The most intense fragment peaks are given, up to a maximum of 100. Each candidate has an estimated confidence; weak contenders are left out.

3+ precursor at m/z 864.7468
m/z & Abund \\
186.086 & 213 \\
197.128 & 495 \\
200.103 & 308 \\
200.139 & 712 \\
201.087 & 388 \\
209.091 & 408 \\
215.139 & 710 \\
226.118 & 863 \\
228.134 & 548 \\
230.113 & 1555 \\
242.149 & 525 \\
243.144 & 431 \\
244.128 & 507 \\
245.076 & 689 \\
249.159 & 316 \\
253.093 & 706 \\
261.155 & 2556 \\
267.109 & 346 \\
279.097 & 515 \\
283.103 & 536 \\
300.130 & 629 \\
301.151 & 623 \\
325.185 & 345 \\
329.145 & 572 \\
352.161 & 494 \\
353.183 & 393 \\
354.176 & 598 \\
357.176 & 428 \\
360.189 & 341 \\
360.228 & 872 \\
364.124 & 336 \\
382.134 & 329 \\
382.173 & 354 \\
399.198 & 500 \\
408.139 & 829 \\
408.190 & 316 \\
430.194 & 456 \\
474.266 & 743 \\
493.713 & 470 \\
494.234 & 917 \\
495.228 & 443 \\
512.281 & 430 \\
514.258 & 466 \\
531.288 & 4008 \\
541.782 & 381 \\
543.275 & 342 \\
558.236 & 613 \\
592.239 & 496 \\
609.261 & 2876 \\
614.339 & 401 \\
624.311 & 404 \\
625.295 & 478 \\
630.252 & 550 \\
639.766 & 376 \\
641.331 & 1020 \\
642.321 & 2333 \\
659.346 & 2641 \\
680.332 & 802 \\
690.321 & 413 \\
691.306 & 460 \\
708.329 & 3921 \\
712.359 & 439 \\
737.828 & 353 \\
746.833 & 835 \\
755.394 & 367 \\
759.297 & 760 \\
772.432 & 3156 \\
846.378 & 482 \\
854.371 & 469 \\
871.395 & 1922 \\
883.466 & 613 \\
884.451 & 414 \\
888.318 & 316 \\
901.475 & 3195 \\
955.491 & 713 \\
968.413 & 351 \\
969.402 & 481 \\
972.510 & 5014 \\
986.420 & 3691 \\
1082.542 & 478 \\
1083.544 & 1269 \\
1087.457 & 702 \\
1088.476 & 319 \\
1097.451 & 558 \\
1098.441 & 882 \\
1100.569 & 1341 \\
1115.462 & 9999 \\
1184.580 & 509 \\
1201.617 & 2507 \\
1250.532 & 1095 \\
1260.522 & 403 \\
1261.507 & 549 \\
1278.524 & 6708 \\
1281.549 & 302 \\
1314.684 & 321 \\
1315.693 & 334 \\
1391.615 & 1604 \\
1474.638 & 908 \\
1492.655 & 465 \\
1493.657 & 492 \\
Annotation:
261.16,y2
360.23,y3
474.27,y4
531.29,y5
659.35,y6
772.43,y7
901.48,y8
972.51,y9
1100.57,y10
1201.62,y11
228.13,b2
357.18,b3
494.23,b4
609.26,b5
708.33,b6
871.40,b7
986.42,b8
493.71,b8^2+
1115.46,b9
558.24,b9^2+
1278.52,b10
639.77,b10^2+
1391.62,b11
1492.66,b12
746.83,b12^2+
846.38,b14^2+
243.14,y2-H2O
244.13,y2-NH3
514.26,y5-NH3
642.32,y6-NH3
883.47,y8-H2O
884.45,y8-NH3
955.49,y9-NH3
1083.54,y10-NH3
541.78,y10-H2O^2+
1184.58,y11-NH3
592.24,b5-NH3
690.32,b6-H2O
691.31,b6-NH3
854.37,b7-NH3
968.41,b8-H2O
969.40,b8-NH3
1097.45,b9-H2O
1098.44,b9-NH3
1260.52,b10-H2O
1261.51,b10-NH3
1474.64,b12-H2O
737.83,b12-H2O^2+
200.14,a2
680.33,a6
1250.53,a10
186.09,QG internal
197.13,LT-H2O internal
200.10,QA internal
201.09,AE internal
215.14,LT internal
230.11,TQ internal
242.15,IQ internal
245.08,DE internal
253.09,HD internal
267.11,EH internal
279.10,YD internal
300.13,QGN internal
301.15,TQA internal
329.15,QAE internal
352.16,HDV internal
364.12,EHD-H2O internal
382.13,EHD internal
399.20,QGNV internal
408.14,YDE internal
430.19,TQAE internal
1493.66,b12 13C
Peptide matches:
1. NLEHDVYDEYLTQAEIQGNVNK | high, 99%
Intensity explained: 88%
Cleavages seen: 19 of 21
Observed mass: 2591.219 Da
Order not fixed by the main ion series: N1-L2, N21-K22

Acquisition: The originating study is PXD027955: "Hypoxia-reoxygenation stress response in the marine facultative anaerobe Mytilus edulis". Derived from Mytilus edulis. Cleaved with trypsin. Spectrometer: Q Exactive.